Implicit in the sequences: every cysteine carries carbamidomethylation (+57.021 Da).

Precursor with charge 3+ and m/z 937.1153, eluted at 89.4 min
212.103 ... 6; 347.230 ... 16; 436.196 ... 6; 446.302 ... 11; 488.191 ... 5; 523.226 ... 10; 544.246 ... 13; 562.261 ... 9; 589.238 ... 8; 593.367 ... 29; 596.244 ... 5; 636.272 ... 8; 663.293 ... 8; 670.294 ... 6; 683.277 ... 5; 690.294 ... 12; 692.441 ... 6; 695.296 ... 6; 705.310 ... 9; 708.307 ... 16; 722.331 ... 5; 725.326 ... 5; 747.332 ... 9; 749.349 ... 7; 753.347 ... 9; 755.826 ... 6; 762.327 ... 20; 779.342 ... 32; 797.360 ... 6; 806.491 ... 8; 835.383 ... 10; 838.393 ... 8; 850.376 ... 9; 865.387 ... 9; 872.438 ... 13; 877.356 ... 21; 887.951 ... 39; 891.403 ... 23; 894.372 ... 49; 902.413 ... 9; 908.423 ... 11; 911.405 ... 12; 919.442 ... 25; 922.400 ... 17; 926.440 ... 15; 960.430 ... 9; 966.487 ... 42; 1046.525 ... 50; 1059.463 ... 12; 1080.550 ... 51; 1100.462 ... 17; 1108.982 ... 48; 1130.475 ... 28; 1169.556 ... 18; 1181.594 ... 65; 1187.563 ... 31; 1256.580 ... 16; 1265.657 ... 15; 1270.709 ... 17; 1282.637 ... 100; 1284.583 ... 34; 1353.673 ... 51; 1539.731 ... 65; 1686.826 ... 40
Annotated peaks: y3 +TVK = 347.230; y4 +V = 446.302; y5 +F = 593.367; y6 +V = 692.441; y7 +N = 806.491; y9 +NC = 1080.550; y10 +T = 1181.594; y11 +T = 1282.637; y12 +A = 1353.673; y14 +GE = 1539.731; y15 +F = 1686.826; y22(2+) = 1187.563; b2 +NP = 212.103; b4 +SH = 436.196; b5 +S = 523.226; b7 +NA = 708.307; b8 +A = 779.342; b9 +D = 894.372; b11(2+) +KT = 562.261; b17(2+) = 865.387; b18(2+) +N = 922.400; b20(2+) +CN = 1059.463; b21(2+) +V = 1108.982; y15-17(2+) = 835.383; b7-18 = 690.294; b8-17 = 762.327; b9-17 = 877.356; b15-17(2+) = 755.826; b21-17(2+) = 1100.462; internal-NCNV = 488.191
ID: NPSHSNAADKTFGEATTNCNVFVTVK - confident
Theoretical neutral mass: 2808.3137 Da; Error: +3.7 ppm; Share of listed intensity explained: 61%; Backbone bonds with an ion: 18 of 25; Precursor neutral mass: 2808.324 Da

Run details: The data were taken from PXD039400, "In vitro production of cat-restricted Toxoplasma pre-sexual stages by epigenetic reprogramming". Species listed for the study: Homo sapiens and Toxoplasma gondii RH. Experimental condition: strain: RH AP2XII-1 mAID / AP2XI-2 mAID; material: infected human foreskin fibroblast cells; genotype: AP2XII-1 and AP2XI-2 conditional double knockdown (auxin-inducible degron); treatment: indole-3-acetic acid (AP2 depletion); time: 48 h; medium: DMEM with 10% fetal bovine serum. Proteins were subjected to digestion with trypsin. Run on Q Exactive HF.